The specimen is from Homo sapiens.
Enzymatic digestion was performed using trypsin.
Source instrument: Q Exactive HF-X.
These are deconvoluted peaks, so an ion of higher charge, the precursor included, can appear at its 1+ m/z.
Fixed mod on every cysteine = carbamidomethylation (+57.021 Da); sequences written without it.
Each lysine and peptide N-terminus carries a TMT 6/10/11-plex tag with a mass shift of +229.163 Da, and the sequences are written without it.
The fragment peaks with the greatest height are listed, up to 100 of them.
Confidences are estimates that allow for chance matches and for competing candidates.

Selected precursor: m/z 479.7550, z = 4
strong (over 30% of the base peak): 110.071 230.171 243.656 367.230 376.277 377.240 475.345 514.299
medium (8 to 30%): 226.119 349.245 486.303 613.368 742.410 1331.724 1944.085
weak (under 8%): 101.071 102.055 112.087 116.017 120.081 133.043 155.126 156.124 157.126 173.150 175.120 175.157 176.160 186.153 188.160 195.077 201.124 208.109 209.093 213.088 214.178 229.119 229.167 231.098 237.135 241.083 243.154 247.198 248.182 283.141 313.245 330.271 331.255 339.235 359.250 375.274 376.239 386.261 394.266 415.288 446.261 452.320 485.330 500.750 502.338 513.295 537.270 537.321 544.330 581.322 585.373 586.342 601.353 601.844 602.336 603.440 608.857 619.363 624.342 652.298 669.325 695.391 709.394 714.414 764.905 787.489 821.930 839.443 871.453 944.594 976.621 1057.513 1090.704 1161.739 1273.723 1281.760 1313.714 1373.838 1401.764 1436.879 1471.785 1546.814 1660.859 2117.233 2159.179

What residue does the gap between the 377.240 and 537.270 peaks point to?
The match is cysteine (C) with carbamidomethylation: gap 160.030, residue mass 160.031.

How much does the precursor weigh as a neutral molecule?
The value is 1914.991 Da, the product of (m/z − 1.00728) and 4.

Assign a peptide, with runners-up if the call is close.
FCDQCKQDK (99%)

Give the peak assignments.
  101.071 immonium Q
  120.081 immonium F
  133.043 immonium C(cam)
  230.171 whole tag
  349.245 a1
  359.250 y1-NH3
  376.277 y1
  377.240 b1
  537.270 b2
  601.353 y3-H2O
  602.336 y3-NH3
  619.363 y3
  624.342 y6-NH3++
  652.298 b3
  976.621 y4